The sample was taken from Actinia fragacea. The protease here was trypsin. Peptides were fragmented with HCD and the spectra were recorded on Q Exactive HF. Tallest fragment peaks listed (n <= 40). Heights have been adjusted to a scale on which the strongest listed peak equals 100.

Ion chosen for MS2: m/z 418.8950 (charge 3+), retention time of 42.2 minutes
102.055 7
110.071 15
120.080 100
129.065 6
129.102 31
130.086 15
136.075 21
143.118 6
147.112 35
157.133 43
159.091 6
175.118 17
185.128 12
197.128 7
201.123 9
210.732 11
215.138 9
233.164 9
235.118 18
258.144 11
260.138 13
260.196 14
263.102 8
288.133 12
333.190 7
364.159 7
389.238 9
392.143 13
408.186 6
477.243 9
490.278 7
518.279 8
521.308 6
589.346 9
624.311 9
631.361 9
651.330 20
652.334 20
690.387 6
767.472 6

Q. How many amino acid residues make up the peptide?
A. The peptide is 10 residues long.

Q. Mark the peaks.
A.
- 147.112: y1 +K
- 389.238: y3 +LE
- 518.279: y4 +E
- 631.361: y5 +L
- 235.118: b2 +PH
- 364.159: b3 +E
- 477.243: b4 +L
- 624.311: b5 +F
- 129.102: y1-H2O
- 130.086: y1-NH3
- 258.144: y2-H2O
- 102.055: immonium E
- 110.071: immonium H
- 120.080: immonium F

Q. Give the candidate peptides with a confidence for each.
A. PHELFLELEK
Match confidence: 99%

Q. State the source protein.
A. Uncharacterized protein LOC116288602 (LOC116288602, A0A6P8HF94, Actinia tenebrosa), residues 42 to 51 (not unique: other genes encoding it, 2).

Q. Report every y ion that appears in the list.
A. y1, y3, y4 and y5.

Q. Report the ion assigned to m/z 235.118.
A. m/z 235.118 is b2: the first 2 residues (PH), charge 1+.

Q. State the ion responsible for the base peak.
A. m/z 120.080, ion immonium F, the immonium ion of phenylalanine.